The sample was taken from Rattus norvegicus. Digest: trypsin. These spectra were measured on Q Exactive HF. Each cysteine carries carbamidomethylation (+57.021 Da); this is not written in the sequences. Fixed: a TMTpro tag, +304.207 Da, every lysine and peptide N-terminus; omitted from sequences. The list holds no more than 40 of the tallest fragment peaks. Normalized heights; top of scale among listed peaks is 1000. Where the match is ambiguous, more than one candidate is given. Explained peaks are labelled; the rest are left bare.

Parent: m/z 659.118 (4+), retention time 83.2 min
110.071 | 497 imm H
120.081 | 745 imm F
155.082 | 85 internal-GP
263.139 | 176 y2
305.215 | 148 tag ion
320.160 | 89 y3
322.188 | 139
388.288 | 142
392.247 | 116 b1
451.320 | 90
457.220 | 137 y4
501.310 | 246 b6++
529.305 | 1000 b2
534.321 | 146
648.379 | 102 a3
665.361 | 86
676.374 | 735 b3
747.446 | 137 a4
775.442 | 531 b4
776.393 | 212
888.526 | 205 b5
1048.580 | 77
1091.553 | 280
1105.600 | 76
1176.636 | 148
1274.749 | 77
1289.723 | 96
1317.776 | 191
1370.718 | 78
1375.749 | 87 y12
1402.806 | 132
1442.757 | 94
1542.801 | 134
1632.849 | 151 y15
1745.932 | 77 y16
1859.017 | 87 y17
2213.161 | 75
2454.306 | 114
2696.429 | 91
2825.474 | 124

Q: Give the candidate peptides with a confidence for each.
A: SHFVLIAGEPLREPVVQHGPF (prob. 0.99)